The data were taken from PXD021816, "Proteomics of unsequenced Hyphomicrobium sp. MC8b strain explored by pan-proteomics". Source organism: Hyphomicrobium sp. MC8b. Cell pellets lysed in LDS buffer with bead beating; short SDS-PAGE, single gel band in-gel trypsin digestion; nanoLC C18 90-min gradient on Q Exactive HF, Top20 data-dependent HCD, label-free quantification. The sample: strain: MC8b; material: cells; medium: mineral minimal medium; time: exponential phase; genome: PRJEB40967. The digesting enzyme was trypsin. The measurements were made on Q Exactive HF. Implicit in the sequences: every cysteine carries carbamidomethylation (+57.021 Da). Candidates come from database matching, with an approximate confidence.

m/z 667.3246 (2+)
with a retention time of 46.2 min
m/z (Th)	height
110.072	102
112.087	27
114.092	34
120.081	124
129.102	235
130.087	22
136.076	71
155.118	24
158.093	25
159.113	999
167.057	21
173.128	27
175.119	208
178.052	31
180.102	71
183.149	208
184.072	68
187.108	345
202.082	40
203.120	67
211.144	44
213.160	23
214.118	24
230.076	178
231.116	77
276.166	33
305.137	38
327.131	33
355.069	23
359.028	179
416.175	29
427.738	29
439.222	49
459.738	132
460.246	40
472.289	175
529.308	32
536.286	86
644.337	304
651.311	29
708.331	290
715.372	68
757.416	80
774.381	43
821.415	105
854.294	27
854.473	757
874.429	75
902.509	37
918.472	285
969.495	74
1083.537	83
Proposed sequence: SVNDPLGDM[+15.9949]LTR (near certain, 99%)
Elemental formula: C54H92N16O21S
Theoretical neutral mass: 1332.6344 Da
Intensity explained: 74%
Bonds covered: 8 of 11
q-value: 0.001
Order not fixed by the main ion series: S1-V2, N3-D4, M9-L10
Annotation: 112.087 -> R-17 immonium, 158.093 -> y1-17, 159.113 -> a2, 175.119 -> y1, 183.149 -> internal PL-28, 187.108 -> b2, 202.082 -> internal ND-28, 211.144 -> internal PL, 214.118 -> internal VN, 230.076 -> internal ND, 276.166 -> y2, 327.131 -> internal NDP, 416.175 -> b4, 427.738 -> y8-64^2, 459.738 -> y8^2, 472.289 -> y4-64, 536.286 -> y4, 644.337 -> y6-64, 651.311 -> y5, 708.331 -> y6, 757.416 -> y7-64, 821.415 -> y7, 854.473 -> y8-64, 918.472 -> y8, 969.495 -> y9-64, 1083.537 -> y10-64